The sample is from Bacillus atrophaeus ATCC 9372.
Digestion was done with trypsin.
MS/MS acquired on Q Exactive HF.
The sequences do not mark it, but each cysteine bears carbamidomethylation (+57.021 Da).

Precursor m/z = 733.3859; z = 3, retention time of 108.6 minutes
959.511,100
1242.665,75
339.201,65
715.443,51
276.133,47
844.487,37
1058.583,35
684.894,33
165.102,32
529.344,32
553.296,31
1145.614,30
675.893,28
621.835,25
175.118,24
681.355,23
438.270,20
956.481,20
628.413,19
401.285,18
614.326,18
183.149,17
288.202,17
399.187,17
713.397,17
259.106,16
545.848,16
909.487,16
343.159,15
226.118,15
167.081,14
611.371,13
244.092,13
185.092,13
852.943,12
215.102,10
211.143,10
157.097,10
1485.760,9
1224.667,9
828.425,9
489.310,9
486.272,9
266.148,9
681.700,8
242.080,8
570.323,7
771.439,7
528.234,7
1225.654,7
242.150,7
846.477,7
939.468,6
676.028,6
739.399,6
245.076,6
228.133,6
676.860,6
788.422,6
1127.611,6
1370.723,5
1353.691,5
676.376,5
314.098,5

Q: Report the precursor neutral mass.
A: It is 2197.136 Da, since (m/z − 1.00728) × 3 gives that value.

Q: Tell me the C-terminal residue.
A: The residue is arginine (R).

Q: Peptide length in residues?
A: 19 amino acid residues.

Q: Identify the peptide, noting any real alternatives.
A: FQPIQVDQPSVDESVQILR
Estimated probability: 0.99
Alternatives: none close

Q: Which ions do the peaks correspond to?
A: 175.118: y1+ | 288.202: y2+ | 401.285: y3+ | 529.344: y4+ | 628.413: y5+ | 715.443: y6+ | 844.487: y7+ | 959.511: y8+ | 1058.583: y9+ | 1145.614: y10+ | 1242.665: y11+ | 621.835: y11++ | 1370.723: y12+ | 1485.760: y13+ | 276.133: b2+ | 486.272: b4+ | 614.326: b5+ | 713.397: b6+ | 828.425: b7+ | 956.481: b8+ | 1127.611: y10-H2O+ | 1353.691: y12-NH3+ | 676.860: y12-H2O++ | 259.106: b2-NH3+ | 157.097: int PS-CO | 167.081: int PS-H2O | 183.149: int PI-CO | 185.092: int PS | 211.143: int PI | 215.102: int VD | 226.118: int QP | 228.133: int QV | 242.150: int IQ | 244.092: int DQ | 245.076: int DE | 339.201: int QPI | 343.159: int QVD | 399.187: int PSVD | 438.270: int PIQV | 553.296: int PIQVD | 681.355: int PIQVDQ

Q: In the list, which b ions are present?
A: b2, b4, b5, b6, b7 and b8.

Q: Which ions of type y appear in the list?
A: y1, y2, y3, y4, y5, y6, y7, y8, y9, y10, y11, y12 and y13.

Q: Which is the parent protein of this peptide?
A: ClpC (BATR1942_19040, A0ABN3ZFB9), residues 334 to 352.